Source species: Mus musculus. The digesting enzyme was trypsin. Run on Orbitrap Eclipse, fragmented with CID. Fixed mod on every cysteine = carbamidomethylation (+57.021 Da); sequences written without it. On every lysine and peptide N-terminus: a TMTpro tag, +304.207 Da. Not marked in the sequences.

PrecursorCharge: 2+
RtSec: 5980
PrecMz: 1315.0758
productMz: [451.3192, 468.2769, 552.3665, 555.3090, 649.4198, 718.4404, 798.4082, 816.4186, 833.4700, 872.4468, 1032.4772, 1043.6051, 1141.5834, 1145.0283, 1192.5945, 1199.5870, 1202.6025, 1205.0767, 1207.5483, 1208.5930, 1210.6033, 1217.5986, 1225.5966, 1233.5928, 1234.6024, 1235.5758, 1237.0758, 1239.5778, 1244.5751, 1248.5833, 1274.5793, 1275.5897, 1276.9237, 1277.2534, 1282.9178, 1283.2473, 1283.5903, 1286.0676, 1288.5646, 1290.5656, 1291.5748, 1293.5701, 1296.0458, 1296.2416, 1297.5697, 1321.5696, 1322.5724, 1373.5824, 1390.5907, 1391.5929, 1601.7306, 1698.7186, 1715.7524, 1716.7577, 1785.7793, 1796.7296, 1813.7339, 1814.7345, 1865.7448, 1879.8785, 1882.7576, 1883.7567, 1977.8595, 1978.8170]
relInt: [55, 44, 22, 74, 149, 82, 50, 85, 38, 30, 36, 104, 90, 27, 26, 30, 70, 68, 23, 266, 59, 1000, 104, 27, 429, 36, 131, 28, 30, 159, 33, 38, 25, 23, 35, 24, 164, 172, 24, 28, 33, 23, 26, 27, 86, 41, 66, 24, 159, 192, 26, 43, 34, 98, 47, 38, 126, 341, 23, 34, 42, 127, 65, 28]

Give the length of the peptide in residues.
It contains 17 residues.

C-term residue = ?
Lysine (K).

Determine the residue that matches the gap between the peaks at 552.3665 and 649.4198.
The difference is 97.0533, which corresponds to proline (P), residue mass 97.0528.

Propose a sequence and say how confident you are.
YSPGYCSSDS[Phospho]PLDS[Phospho]PTK
ID confidence: almost certain
Lower-ranked matches: -

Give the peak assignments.
| m/z | ion |
|---|---|
| 451.3192 | y1 |
| 468.2769 | b1 |
| 552.3665 | y2 |
| 555.3090 | b2 |
| 649.4198 | y3 |
| 718.4404 | y4-H3PO4 |
| 798.4082 | y4-H2O |
| 816.4186 | y4 |
| 833.4700 | y5-H3PO4 |
| 872.4468 | b5 |
| 1032.4772 | b6 |
| 1043.6051 | y7-H3PO4 |
| 1141.5834 | y7 |
| 1210.6033 | y8-H3PO4 |
| 1290.5656 | y8-H2O |
| 1291.5748 | y8-H2O 13C |
| 1293.5701 | a9 |
| 1321.5696 | b9 |
| 1322.5724 | b9 13C |
| 1390.5907 | b10-H3PO4 |
| 1391.5929 | b10-H3PO4 13C |
| 1715.7524 | b13-H3PO4 |
| 1813.7339 | b13 |
| 1882.7576 | b14-H3PO4 |

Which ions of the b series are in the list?
b1, b2, b5, b6, b9 and b13.

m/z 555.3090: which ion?
Peak at m/z 555.3090, assigned b2: the first 2 residues (YS), charge 1+.

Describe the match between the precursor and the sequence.
The m/z should be 1315.0749 in theory, so the error is +0.7 ppm.